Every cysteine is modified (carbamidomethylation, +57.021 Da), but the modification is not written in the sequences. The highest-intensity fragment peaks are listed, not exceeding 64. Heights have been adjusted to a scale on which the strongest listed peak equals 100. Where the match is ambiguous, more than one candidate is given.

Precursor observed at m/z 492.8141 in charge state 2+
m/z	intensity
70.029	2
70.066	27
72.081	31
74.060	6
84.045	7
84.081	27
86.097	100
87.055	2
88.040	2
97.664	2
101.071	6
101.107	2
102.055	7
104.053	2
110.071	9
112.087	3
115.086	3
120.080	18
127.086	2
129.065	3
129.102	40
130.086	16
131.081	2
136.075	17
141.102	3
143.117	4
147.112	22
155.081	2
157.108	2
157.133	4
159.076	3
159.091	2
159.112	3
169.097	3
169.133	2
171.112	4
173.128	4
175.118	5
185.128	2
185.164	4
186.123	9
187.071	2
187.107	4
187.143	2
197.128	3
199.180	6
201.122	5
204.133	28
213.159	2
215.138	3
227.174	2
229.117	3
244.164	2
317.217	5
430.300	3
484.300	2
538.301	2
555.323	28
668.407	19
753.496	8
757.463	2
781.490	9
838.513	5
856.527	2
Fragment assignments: 72.08 imm V, 84.08 imm K-NH3, 86.10 imm L/I, 101.11 imm K, 112.09 imm R-NH3, 129.10 y1-H2O, 130.09 y1-NH3, 143.12 LG-CO internal, 147.11 y1, 157.13 LA-CO internal, 159.08 AN(deam)-CO internal, 171.11 LG internal, 185.13 LA internal, 185.16 VL-CO internal, 186.12 y2-H2O, 187.07 AN(deam) internal, 187.11 y2-NH3, 199.18 LL-CO internal, 201.12 N(deam)L-CO internal, 204.13 y2, 213.16 VL internal, 227.17 LL internal, 229.12 N(deam)L internal, 317.22 y3, 430.30 y4, 484.30 precursor-NH3(2+), 538.30 b5-NH3, 555.32 b5, 668.41 b6, 753.50 a7, 781.49 b7, 838.51 b8
Hits:
#1 RVLAN(deam)LLGK - 90%
Mods: deamidation on N5
Precursor error: +0.9 ppm
Bond coverage: 4 of 8
Observed mass: 983.614 Da
Residues whose order the peaks leave open: R1-N5

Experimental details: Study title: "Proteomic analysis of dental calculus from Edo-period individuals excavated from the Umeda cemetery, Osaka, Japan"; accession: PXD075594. Conditions of this sample: organism: Homo sapiens; material: dental calculus (archaeological). The digestion used trypsin. Mass spectrometer Q Exactive Plus, fragmentation HCD.